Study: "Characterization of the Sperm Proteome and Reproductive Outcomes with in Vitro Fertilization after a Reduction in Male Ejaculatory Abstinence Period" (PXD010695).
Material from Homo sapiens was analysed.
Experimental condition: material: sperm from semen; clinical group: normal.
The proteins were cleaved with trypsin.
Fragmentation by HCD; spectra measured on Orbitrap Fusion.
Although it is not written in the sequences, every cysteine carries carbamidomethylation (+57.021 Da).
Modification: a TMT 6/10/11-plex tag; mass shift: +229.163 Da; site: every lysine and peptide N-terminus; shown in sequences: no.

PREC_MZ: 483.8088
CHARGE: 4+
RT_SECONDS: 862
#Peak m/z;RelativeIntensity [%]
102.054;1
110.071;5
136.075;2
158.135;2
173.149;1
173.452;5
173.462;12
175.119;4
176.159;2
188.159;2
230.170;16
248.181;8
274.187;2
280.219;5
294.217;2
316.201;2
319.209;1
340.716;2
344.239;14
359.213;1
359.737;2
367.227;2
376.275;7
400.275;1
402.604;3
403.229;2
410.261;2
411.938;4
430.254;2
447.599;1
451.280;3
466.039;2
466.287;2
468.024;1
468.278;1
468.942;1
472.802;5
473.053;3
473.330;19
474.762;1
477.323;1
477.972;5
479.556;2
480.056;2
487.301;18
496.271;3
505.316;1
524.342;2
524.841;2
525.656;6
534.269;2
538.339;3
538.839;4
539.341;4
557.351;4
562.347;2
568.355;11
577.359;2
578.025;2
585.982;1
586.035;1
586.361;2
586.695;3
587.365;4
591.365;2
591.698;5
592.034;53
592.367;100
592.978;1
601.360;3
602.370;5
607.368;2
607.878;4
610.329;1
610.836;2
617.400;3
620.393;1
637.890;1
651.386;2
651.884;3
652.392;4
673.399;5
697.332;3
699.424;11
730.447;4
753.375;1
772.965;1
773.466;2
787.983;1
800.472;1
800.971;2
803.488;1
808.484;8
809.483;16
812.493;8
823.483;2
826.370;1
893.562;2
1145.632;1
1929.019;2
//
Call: KMTGKPEPK (99%)
Chemical formula: C76[13C]16H158N16[15N]4O21S; Calculated mass: 1931.2049 Da; Precursor error: +0.6 ppm; Matched intensity: 22%; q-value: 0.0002; Organism: Homo sapiens; Neutral mass: 1931.206 Da; Stretches of unproven order: G4-K5
Ion assignments:
y1 +K	376.275
y2 +P	473.330
y3 +E	602.370
y4 +P	699.424
y6(2+) +GK	557.351
y7(2+) +T	607.878
y8(2+) +M	673.399
b1(2+) +K	294.217
b2(2+) +M	359.737
b3(2+) +T	410.261
b5(2+) +GK	617.400
b5(3+)	411.938
b7(2+) +PE	730.447
b7(3+)	487.301
b4-NH3(2+)	430.254
parent-NH3(4+)	479.556
imm. E	102.054
tag ion	230.170